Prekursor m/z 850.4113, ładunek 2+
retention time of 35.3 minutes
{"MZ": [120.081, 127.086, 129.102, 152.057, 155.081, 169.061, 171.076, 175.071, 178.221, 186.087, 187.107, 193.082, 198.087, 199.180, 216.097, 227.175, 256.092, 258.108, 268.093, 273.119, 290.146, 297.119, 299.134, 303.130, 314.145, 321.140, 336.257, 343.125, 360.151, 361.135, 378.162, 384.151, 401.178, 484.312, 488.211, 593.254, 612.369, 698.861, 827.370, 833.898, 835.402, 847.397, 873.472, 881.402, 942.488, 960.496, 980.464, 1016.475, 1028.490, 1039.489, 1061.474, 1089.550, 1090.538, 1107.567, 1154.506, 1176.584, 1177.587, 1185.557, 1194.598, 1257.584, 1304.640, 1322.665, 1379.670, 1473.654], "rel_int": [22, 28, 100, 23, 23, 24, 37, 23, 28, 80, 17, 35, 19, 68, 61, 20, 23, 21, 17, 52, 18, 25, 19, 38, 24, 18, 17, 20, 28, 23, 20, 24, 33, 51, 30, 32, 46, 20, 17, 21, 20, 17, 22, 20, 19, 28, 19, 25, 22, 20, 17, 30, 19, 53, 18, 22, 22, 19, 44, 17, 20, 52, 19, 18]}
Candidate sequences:
1) ILKEQSSSSFSQGQSS (0.99)
PTMs: none
Formula: C70H114N20O29
Theoretical neutral mass: 1698.8061 Da
Bonds covered: 10 of 15
Protein: Keratin, type I cytoskeletal 16 (KRT16, P08779)
Residues: 458-473
Precursor neutral mass: 1698.808 Da
Interpreted peaks: 120.08 Imm-F, 175.07 y2-H2O+, 186.09 int. QG, 193.08 y2+, 198.09 int. QS-H2O, 199.18 a2+, 216.10 int. QS, 227.18 b2+, 258.11 int. EQ, 273.12 int. SQG, 303.13 y3-H2O+, 314.15 int. QGQ, 321.14 y3+, 360.15 y4-H2O+, 361.14 y4-NH3+, 378.16 y4+, 401.18 int. SQGQ, 484.31 b4+, 488.21 y5-H2O+, 593.25 y6+, 612.37 b5+, 873.47 b8+, 942.49 b9-H2O+, 960.50 b9+, 1089.55 b10-H2O+, 1090.54 b10-NH3+, 1107.57 b10+, 1176.58 b11-H2O+, 1177.59 b11-NH3+, 1194.60 b11+, 1304.64 b12-H2O+, 1322.67 b12+, 1379.67 b13+, 1473.65 y14+

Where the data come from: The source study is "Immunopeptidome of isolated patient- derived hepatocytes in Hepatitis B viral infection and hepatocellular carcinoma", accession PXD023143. The biological source of the sample is Homo sapiens. Sample conditions: extract: HLA-I bound peptides (immunoprecipitation). No enzymatic digestion preceded the measurement of these peptides. Measured on Orbitrap Fusion Lumos (HCD).